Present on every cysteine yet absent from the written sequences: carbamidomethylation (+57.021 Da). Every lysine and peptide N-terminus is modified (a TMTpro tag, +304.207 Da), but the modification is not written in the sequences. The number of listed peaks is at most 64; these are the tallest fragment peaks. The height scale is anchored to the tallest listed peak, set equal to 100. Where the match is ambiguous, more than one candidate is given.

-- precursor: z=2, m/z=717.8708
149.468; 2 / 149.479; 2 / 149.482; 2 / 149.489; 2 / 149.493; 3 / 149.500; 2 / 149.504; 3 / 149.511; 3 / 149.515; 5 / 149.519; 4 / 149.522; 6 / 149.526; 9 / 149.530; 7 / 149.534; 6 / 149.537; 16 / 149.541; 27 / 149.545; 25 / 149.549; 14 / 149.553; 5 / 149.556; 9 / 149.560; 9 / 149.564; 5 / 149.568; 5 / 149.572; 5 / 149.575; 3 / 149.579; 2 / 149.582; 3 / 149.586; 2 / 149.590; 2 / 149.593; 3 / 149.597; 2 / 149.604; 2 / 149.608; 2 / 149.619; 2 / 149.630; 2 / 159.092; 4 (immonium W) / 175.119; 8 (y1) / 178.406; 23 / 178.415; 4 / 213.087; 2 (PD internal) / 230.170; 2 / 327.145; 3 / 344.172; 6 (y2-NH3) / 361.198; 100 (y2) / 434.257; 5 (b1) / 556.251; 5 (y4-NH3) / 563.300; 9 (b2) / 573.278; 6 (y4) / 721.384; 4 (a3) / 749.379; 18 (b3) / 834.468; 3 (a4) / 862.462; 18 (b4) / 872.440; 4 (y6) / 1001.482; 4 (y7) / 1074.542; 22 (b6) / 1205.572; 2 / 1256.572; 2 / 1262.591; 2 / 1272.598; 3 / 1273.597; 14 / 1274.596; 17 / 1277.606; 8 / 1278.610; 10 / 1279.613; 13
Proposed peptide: EEWIPDWR, 99%
Modified residues: only the fixed ones; Chemical formula: C61[13C]7H96N14[15N]2O18; Backbone bonds with an ion: 6 of 7; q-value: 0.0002; Protein: DNA-directed RNA polymerase III subunit RPC7 (POLR3G, O15318); Location: 97-104; Order not shown by the fragments: P5-D6

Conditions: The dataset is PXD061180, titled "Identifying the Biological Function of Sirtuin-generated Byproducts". The material is from Homo sapiens. Experimental condition: strain: HCT116; material: cell lysate; extract: soluble fraction after 48-58 °C heat gradient; multiplexed treatments: water control, O-acetyl-ADP-ribose, ADP-ribose, nicotinamide, NAD, AMP (1 mM each). The protein sample was treated with trypsin for digestion. MS2 spectra: HCD, acquired on Orbitrap Fusion Lumos.